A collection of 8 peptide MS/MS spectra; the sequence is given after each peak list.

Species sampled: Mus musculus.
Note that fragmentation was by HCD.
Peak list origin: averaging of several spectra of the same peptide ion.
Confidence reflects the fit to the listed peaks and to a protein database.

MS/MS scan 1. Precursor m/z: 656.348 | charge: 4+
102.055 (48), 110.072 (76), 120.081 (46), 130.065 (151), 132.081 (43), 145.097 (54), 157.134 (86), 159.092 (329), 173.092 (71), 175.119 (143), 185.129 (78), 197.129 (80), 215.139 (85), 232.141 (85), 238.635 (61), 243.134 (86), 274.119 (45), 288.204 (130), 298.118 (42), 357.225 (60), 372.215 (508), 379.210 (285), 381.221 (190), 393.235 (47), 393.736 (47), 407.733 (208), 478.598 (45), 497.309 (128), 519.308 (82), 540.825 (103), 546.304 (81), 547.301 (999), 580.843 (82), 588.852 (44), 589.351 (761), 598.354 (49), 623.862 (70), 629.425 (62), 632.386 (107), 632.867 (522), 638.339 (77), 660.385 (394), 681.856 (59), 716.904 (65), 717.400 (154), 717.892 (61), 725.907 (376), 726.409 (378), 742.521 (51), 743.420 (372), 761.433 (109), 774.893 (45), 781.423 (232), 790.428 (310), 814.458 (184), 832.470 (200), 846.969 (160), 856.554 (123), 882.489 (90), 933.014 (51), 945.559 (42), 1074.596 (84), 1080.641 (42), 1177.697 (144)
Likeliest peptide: [iTRAQ4plex]-SFPAITALEWSPSHNLK[iTRAQ4plex]S[Phospho]LR (confident, 99%)
Elemental formula: C111[13C]6H185N30[15N]2O34P
Organism: Mus musculus
Residues the ladder does not order: P3-A4, P12-S18
Assignments:
m/z 175.119: y1
m/z 288.204: y2
m/z 638.339: y9 2+
m/z 681.856: y10 2+
m/z 774.893: y11 2+
m/z 232.141: b1
m/z 379.210: b2
m/z 547.301: b4
m/z 660.385: b5
m/z 761.433: b6
m/z 832.470: b7
m/z 945.559: b8
m/z 1074.596: b9
m/z 357.225: y3-H3PO4
m/z 629.425: y4-H3PO4
m/z 856.554: y6-H3PO4
m/z 497.309: y7-H3PO4 2+
m/z 1080.641: y8-H3PO4
m/z 540.825: y8-H3PO4 2+
m/z 1177.697: y9-H3PO4
m/z 589.351: y9-H3PO4 2+
m/z 632.867: y10-H3PO4 2+
m/z 725.907: y11-H3PO4 2+
m/z 790.428: y12-H3PO4 2+
m/z 846.969: y13-H3PO4 2+
m/z 882.489: y14-H3PO4 2+
m/z 933.014: y15-H3PO4 2+
m/z 743.420: b6-H2O
m/z 814.458: b7-H2O
m/z 519.308: a4
m/z 632.386: a5
m/z 145.097: internal TA-CO
m/z 157.134: internal AI-CO
m/z 173.092: internal TA
m/z 185.129: internal AI
m/z 197.129: internal IT-H2O
m/z 215.139: internal IT
m/z 243.134: internal LE
m/z 274.119: internal WS
m/z 102.055: imm(E)
m/z 110.072: imm(H)
m/z 120.081: imm(F)
m/z 159.092: imm(W)
m/z 726.409: y11-H3PO4 2+ M+1

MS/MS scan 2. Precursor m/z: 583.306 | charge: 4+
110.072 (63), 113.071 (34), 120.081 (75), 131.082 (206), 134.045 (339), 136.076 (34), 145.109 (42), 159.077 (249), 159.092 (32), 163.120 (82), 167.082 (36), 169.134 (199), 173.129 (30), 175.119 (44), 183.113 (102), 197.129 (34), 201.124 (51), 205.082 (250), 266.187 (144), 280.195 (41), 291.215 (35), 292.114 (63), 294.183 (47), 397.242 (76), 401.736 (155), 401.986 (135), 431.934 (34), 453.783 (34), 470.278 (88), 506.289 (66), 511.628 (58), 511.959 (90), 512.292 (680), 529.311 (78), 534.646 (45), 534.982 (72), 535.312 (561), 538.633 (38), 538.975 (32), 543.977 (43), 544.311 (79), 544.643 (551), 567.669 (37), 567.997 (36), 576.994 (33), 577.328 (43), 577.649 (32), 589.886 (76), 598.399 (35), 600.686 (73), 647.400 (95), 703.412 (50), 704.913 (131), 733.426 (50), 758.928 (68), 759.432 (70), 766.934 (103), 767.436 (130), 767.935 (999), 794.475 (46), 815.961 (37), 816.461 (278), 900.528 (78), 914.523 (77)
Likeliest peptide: [iTRAQ4plex]-K[iTRAQ4plex]AASFLK[iTRAQ4plex]DDGS[Phospho]PPVLSAD (confident, 99%)
Elemental formula: C92[13C]9H165N23[15N]3O34P
Organism: Mus musculus
Residues the ladder does not order: K1-A3, S4-F5, S11-L15
Assignments:
m/z 134.045: y1
m/z 205.082: y2
m/z 292.114: y3
m/z 280.195: b3 2+
m/z 397.242: b5 2+
m/z 453.783: b6 2+
m/z 589.886: b7 2+
m/z 647.400: b8 2+
m/z 431.934: b8 3+
m/z 704.913: b9 2+
m/z 470.278: b9 3+
m/z 733.426: b10 2+
m/z 767.935: b11-H3PO4 2+
m/z 816.461: b12-H3PO4 2+
m/z 914.523: b14-H3PO4 2+
m/z 294.183: internal PPV
m/z 120.081: imm(F)
m/z 145.109: intact tag

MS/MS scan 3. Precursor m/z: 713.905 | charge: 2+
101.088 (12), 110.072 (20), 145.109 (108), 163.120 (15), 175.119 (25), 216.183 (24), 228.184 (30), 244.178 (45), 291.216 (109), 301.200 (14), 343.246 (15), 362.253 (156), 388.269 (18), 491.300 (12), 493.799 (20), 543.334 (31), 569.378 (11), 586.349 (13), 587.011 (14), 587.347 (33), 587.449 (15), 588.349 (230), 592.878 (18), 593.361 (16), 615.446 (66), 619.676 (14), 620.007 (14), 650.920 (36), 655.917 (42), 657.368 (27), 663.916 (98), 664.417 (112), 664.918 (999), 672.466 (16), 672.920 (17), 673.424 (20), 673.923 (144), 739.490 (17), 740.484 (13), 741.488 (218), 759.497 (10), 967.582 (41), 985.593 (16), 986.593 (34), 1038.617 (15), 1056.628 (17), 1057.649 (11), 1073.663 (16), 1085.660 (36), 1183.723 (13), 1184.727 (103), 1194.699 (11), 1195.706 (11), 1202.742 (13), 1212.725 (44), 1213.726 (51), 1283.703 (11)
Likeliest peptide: [iTRAQ4plex]-VVK[iTRAQ4plex]GS[Phospho]PEAK[iTRAQ4plex] (confident, 99%)
Elemental formula: C52[13C]9H108N14[15N]3O19P
Organism: Mus musculus
Residues the ladder does not order: none
Assignments:
m/z 291.216: y1
m/z 362.253: y2
m/z 491.300: y3
m/z 588.349: y4
m/z 244.178: b1
m/z 343.246: b2
m/z 615.446: b3
m/z 672.466: b4
m/z 657.368: y5-H3PO4
m/z 986.593: y7-H3PO4
m/z 493.799: y7-H3PO4 2+
m/z 1085.660: y8-H3PO4
m/z 543.334: y8-H3PO4 2+
m/z 741.488: b5-H3PO4
m/z 967.582: b7-H3PO4
m/z 1038.617: b8-H3PO4
m/z 216.183: a1
m/z 587.449: a3
m/z 664.918: parent-H3PO4 2+
m/z 145.109: intact tag

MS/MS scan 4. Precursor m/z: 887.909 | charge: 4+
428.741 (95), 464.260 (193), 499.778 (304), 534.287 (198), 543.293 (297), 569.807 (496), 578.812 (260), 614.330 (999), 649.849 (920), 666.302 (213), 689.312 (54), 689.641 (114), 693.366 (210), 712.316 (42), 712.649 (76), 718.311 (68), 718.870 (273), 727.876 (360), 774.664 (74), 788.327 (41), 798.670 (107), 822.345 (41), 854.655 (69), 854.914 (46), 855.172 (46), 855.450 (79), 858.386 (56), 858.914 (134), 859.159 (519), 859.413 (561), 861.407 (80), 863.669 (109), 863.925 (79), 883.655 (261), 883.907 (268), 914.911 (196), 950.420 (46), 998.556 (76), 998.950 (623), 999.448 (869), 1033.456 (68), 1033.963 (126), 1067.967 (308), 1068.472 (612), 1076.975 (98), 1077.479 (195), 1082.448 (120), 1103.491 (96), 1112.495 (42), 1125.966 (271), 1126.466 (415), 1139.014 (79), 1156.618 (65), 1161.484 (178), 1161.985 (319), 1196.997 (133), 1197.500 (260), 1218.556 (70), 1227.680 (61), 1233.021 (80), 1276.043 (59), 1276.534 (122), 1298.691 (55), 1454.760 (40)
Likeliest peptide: [iTRAQ4plex]-RPAASSAAAASAAASS[Phospho]PAGGGGEAQELLEHC[Carbamidomethyl]GVC[Carbamidomethyl]R (fairly confident, 85%)
Elemental formula: C137[13C]3H231N47[15N]O54PS2
Organism: Mus musculus
Residues the ladder does not order: R1-A8, G19-Q25, E26-E29, H30-R35
Assignments:
m/z 788.327: y6
m/z 914.911: y17 2+
m/z 950.420: y18 2+
m/z 998.950: y19 2+
m/z 666.302: y19 3+
m/z 1082.448: y20 2+
m/z 1125.966: y21 2+
m/z 1161.484: y22 2+
m/z 774.664: y22 3+
m/z 1196.997: y23 2+
m/z 1276.043: y25 2+
m/z 428.741: b8 2+
m/z 464.260: b9 2+
m/z 998.556: b10
m/z 499.778: b10 2+
m/z 543.293: b11 2+
m/z 1156.618: b12
m/z 578.812: b12 2+
m/z 614.330: b13 2+
m/z 1298.691: b14
m/z 649.849: b14 2+
m/z 693.366: b15 2+
m/z 1139.014: b25 2+
m/z 1033.456: y20-H3PO4 2+
m/z 1076.975: y21-H3PO4 2+
m/z 1112.495: y22-H3PO4 2+
m/z 534.287: b11-H2O 2+
m/z 569.807: b12-H2O 2+
m/z 727.876: b16-H3PO4 2+
m/z 883.655: parent-NH3 4+
m/z 883.907: parent-NH3 4+ M+1
m/z 999.448: y19 2+ M+1
m/z 1033.963: y20-H3PO4 2+ M+1
m/z 1077.479: y21-H3PO4 2+ M+1
m/z 1126.466: y21 2+ M+1
m/z 1161.985: y22 2+ M+1
m/z 1197.500: y23 2+ M+1
m/z 1276.534: y25 2+ M+1

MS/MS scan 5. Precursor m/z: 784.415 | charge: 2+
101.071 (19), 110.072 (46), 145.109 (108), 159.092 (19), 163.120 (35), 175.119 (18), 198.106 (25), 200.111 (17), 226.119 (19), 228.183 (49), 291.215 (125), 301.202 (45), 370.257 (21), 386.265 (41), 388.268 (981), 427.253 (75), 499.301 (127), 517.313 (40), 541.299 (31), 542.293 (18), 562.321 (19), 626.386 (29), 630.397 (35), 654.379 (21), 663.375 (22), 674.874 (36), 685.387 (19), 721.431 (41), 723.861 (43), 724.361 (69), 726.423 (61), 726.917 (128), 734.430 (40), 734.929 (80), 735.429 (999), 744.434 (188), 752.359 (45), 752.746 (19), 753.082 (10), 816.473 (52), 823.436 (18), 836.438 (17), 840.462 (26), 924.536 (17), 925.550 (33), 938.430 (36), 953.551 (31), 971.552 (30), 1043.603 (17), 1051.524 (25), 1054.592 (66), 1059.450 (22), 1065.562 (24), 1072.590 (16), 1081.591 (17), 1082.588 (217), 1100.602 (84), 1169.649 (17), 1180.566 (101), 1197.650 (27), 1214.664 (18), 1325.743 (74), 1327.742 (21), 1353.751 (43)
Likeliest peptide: [iTRAQ4plex]-RGS[Phospho]NIWLEPK[iTRAQ4plex] (confident, 99%)
Elemental formula: C62[13C]6H111N18[15N]2O20P
Residues the ladder does not order: R1-S3, N4-I5
Assignments:
m/z 291.215: y1
m/z 388.268: y2
m/z 517.313: y3
m/z 630.397: y4
m/z 816.473: y5
m/z 1043.603: y7
m/z 752.359: b5
m/z 938.430: b6
m/z 1051.524: b7
m/z 1180.566: b8
m/z 370.257: y2-H2O
m/z 499.301: y3-H2O
m/z 1169.649: y9-H3PO4
m/z 427.253: b3-H3PO4
m/z 541.299: b4-H3PO4
m/z 654.379: b5-H3PO4
m/z 840.462: b6-H3PO4
m/z 953.551: b7-H3PO4
m/z 1082.588: b8-H3PO4
m/z 724.361: a5
m/z 735.429: parent-H3PO4 2+
m/z 542.293: internal IWLE
m/z 159.092: imm(W)
m/z 145.109: intact tag

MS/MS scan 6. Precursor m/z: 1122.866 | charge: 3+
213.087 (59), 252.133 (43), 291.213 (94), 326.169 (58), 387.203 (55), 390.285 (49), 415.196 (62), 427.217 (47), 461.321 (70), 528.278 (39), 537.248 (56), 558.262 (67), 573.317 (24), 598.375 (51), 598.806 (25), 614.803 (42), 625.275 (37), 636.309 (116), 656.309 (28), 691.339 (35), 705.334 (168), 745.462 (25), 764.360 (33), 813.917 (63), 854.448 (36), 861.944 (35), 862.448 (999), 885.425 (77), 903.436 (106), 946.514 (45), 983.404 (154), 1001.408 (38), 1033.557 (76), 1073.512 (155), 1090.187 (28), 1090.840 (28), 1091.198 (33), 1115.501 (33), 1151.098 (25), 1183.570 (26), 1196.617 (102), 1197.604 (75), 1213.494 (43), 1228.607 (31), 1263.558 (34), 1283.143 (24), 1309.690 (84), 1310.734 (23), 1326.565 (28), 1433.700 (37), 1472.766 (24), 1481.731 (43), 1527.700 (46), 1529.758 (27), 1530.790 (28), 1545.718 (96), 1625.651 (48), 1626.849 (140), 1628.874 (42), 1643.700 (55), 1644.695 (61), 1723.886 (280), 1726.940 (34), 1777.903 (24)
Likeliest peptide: [iTRAQ4plex]-M[Oxidation]SSAVS[Phospho]PTPDITSEPPGYIYSSNFHAVK[iTRAQ4plex] (fairly confident, 95%)
Elemental formula: C141[13C]6H225N34[15N]2O50PS
Residues the ladder does not order: M1-A4, S6-T8, P9-D10, T12-E14, S22-N23
Assignments:
m/z 291.213: y1
m/z 390.285: y2
m/z 461.321: y3
m/z 598.375: y4
m/z 745.462: y5
m/z 946.514: y7
m/z 1033.557: y8
m/z 1196.617: y9
m/z 598.806: y9 2+
m/z 1309.690: y10
m/z 1472.766: y11
m/z 1529.758: y12
m/z 1626.849: y13
m/z 813.917: y13 2+
m/z 1723.886: y14
m/z 862.448: y14 2+
m/z 1183.570: y20 2+
m/z 537.248: b4
m/z 636.309: b5
m/z 1001.408: b8
m/z 1213.494: b10
m/z 1326.565: b11
m/z 1643.700: b14
m/z 705.334: b6-H3PO4
m/z 903.436: b8-H3PO4
m/z 983.404: b8-H2O
m/z 1115.501: b10-H3PO4
m/z 1228.607: b11-H3PO4
m/z 1545.718: b14-H3PO4
m/z 1625.651: b14-H2O
m/z 1090.187: parent-H3PO4 3+
m/z 213.087: internal PD
m/z 252.133: internal PPG
m/z 326.169: internal PDI
m/z 415.196: internal PPGY
m/z 427.217: internal TPDI
m/z 528.278: internal PPGYI
m/z 691.339: internal PPGYIY
m/z 1197.604: y9 M+1
m/z 1644.695: b14 M+1

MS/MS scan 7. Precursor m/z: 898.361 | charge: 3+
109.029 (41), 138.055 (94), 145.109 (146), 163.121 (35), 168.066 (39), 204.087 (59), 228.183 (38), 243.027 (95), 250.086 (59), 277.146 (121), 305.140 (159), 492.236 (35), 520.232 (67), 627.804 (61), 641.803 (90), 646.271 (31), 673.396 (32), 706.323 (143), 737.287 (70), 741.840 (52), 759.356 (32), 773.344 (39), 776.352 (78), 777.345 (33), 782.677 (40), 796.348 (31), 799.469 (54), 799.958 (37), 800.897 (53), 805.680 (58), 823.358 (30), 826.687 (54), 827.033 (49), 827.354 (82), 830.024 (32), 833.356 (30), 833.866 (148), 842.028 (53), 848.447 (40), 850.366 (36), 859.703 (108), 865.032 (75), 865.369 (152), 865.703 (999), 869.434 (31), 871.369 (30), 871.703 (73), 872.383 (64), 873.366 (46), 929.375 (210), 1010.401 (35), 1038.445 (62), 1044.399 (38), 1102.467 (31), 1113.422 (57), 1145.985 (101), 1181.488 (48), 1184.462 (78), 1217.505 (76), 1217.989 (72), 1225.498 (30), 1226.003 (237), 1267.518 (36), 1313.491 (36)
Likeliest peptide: [iTRAQ4plex]-C[Carbamidomethyl]SQGC[Carbamidomethyl]IC[Carbamidomethyl]K[iTRAQ4plex]EAS[Phospho]DK[iTRAQ4plex]C[Carbamidomethyl]SC[Carbamidomethyl]C[Carbamidomethyl]A (confident, 99%)
Elemental formula: C91[13C]9H170N30[15N]3O39PS6
Organism: Mus musculus
Residues the ladder does not order: S2-Q3, G4-C5, K13-C16, C17-A18
Assignments:
m/z 250.086: y2
m/z 929.375: y6
m/z 1044.399: y7
m/z 305.140: b1
m/z 520.232: b3
m/z 737.287: b5
m/z 850.366: b6
m/z 1010.401: b7
m/z 641.803: b8 2+
m/z 706.323: b9 2+
m/z 741.840: b10 2+
m/z 1113.422: y8-H3PO4
m/z 1184.462: y9-H3PO4
m/z 1313.491: y10-H3PO4
m/z 873.366: y12-H3PO4 2+
m/z 1038.445: y15-H3PO4 2+
m/z 1102.467: y16-H3PO4 2+
m/z 1145.985: y17-H3PO4 2+
m/z 776.352: b11-H3PO4 2+
m/z 833.866: b12-H3PO4 2+
m/z 277.146: a1
m/z 492.236: a3
m/z 865.703: parent-H3PO4 3+
m/z 145.109: intact tag

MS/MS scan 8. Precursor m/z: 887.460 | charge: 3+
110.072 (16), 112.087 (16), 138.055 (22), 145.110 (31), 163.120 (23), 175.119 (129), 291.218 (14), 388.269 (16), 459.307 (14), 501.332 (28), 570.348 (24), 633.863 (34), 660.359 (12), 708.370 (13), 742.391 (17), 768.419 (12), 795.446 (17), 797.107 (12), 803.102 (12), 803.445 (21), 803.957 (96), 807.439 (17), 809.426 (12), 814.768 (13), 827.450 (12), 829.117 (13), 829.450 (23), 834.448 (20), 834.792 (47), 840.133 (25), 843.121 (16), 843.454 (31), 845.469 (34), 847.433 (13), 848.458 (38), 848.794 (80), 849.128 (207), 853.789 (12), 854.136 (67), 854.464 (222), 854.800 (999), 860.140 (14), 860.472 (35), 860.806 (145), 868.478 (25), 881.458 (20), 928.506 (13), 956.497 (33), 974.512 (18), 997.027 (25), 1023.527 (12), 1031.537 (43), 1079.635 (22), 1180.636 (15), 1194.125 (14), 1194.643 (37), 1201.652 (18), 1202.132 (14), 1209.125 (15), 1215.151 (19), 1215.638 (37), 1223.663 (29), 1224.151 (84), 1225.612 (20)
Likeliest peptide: [iTRAQ4plex]-VTRS[Phospho]QEELREEK[iTRAQ4plex]VYQLER (fairly confident, 95%)
Elemental formula: C105[13C]6H187N32[15N]2O39P
Organism: Mus musculus
Residues the ladder does not order: V1-R3, Q5-E6, L8-E11, Y14-E17
Assignments:
m/z 175.119: y1
m/z 708.370: y5
m/z 807.439: y6
m/z 1079.635: y7
m/z 803.957: y11 2+
m/z 868.478: y12 2+
m/z 997.027: y14 2+
m/z 501.332: b3
m/z 660.359: y9-H2O 2+
m/z 795.446: y11-NH3 2+
m/z 1031.537: y15-H3PO4 2+
m/z 570.348: b4-H3PO4
m/z 827.450: b6-H3PO4
m/z 956.497: b7-H3PO4
m/z 742.391: b11-H3PO4 2+
m/z 1194.643: b17-H3PO4 2+
m/z 854.800: parent-H3PO4 3+
m/z 881.458: parent-H2O 3+
m/z 112.087: imm(R-NH3)
m/z 145.110: intact tag